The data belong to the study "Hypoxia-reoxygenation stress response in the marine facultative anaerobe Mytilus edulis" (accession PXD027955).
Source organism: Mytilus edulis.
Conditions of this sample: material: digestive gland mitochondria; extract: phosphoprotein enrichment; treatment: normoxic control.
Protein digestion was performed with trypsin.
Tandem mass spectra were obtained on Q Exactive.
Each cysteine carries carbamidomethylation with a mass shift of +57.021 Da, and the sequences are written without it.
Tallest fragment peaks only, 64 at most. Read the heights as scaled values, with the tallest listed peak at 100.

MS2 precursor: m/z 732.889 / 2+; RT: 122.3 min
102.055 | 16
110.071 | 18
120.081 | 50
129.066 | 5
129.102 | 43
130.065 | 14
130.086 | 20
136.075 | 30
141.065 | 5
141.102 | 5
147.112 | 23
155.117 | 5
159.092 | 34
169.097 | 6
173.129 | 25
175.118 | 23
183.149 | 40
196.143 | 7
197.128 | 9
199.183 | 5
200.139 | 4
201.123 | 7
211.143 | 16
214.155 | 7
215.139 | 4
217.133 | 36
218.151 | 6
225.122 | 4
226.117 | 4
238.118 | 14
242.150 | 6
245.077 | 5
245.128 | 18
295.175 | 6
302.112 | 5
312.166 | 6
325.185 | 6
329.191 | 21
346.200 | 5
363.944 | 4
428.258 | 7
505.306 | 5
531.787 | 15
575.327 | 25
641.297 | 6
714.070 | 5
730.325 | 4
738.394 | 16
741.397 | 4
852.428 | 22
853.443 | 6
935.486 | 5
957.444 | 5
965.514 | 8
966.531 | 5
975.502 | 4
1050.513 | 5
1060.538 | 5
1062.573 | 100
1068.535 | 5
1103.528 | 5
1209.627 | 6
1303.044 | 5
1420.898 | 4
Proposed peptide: ASPFPLNYFVPGR
How sure: 0.99
Modifications: none
Chemical formula: C71H101N17O17
Theoretical neutral mass: 1463.7561 Da
Share of listed intensity explained: 56%
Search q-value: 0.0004
Precursor neutral mass: 1463.763 Da
Annotation:
102.055 | 16 [none]
110.071 | 18 [none]
120.081 | 50 [Imm-F]
129.066 | 5 [none]
129.102 | 43 [none]
130.065 | 14 [none]
130.086 | 20 [none]
136.075 | 30 [Imm-Y]
141.065 | 5 [b2-18]
141.102 | 5 [none]
147.112 | 23 [none]
155.117 | 5 [none]
159.092 | 34 [none]
169.097 | 6 [none]
173.129 | 25 [none]
175.118 | 23 [y1]
183.149 | 40 [int(PL-28)]
196.143 | 7 [none]
197.128 | 9 [int(VP)]
199.183 | 5 [none]
200.139 | 4 [none]
201.123 | 7 [none]
211.143 | 16 [int(PL)]
214.155 | 7 [none]
215.139 | 4 [none]
217.133 | 36 [int(PF-28)]
218.151 | 6 [none]
225.122 | 4 [none]
226.117 | 4 [none]
238.118 | 14 [b3-18]
242.150 | 6 [none]
245.077 | 5 [none]
245.128 | 18 [int(PF)]
295.175 | 6 [none]
302.112 | 5 [none]
312.166 | 6 [y3-17]
325.185 | 6 [int(PLN)]
329.191 | 21 [y3]
346.200 | 5 [none]
363.944 | 4 [none]
428.258 | 7 [y4]
505.306 | 5 [none]
531.787 | 15 [y9^2+]
575.327 | 25 [y5]
641.297 | 6 [none]
714.070 | 5 [none]
730.325 | 4 [none]
738.394 | 16 [y6]
741.397 | 4 [none]
852.428 | 22 [y7]
853.443 | 6 [none]
935.486 | 5 [none]
957.444 | 5 [none]
965.514 | 8 [y8]
966.531 | 5 [none]
975.502 | 4 [none]
1050.513 | 5 [none]
1060.538 | 5 [none]
1062.573 | 100 [y9]
1068.535 | 5 [none]
1103.528 | 5 [none]
1209.627 | 6 [y10]
1303.044 | 5 [none]
1420.898 | 4 [none]